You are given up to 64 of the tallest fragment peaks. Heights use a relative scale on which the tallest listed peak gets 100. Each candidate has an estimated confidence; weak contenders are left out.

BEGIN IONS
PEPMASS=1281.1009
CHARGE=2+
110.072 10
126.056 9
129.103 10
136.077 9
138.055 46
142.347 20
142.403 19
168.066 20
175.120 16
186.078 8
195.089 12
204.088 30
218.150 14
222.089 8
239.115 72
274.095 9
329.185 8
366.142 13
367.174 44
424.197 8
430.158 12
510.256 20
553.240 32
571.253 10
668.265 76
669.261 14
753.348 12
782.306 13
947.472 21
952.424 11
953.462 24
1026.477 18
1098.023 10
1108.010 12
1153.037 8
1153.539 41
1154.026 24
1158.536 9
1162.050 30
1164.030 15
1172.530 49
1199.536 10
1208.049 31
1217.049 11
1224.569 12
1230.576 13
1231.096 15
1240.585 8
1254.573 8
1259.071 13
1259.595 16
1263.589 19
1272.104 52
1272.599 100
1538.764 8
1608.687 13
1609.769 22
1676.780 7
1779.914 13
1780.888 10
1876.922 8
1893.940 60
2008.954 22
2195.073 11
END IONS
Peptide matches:
- THQGEN[+0.9840]NGLANSIRDSLNEYEAK (confidence 99%)
Chemical formula: C105H165N33O42 | Theoretical neutral mass: 2560.1790 Da | Precursor mass error: +3.2 ppm | Share of listed intensity explained: 69% | Bonds covered: 15 of 22 | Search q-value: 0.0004 | Source protein: Laminin subunit alpha-3 (LAMA3, Q16787) | Precursor neutral mass: 2560.187 Da | Order not shown by the fragments: G8-L9, N11-D15, S16-L17, N18-E19
Labelled peaks: 110.07 (imm. H), 129.10 (y1-18), 136.08 (imm. Y), 218.15 (y2), 239.12 (b2), 329.19 (y3-18), 367.17 (b3), 424.20 (b4), 430.16 (QGEN[+0.9840] internal), 510.26 (y4), 553.24 (b5), 668.27 (b6), 753.35 (y6), 782.31 (b7), 947.47 (y17^2), 952.42 (b9), 953.46 (y8), 1026.48 (b19^2), 1098.02 (y20^2), 1108.01 (b20^2), 1153.04 (y21-18^2), 1153.54 (y21-17^2), 1162.05 (y21^2), 1164.03 (b21-17^2), 1172.53 (b21^2), 1199.54 (b22-17^2), 1208.05 (b22^2), 1230.58 (y22^2), 1272.10 (prec-18^2), 1272.60 (prec-17^2), 1538.76 (y13), 1609.77 (y14), 1779.91 (y16), 1876.92 (y17-17), 1893.94 (y17), 2008.95 (y18)

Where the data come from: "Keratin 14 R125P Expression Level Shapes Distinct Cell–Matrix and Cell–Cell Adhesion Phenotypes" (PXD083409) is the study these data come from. Organism of origin: Homo sapiens. Conditions of this sample: material: integrin adhesion complexes from keratinocytes; time: 72 h culture; extract: DTBP-crosslinked integrin adhesion complex isolation, in-gel trypsin digestion. Proteins were cut into peptides with trypsin. The instrument was Q Exactive HF.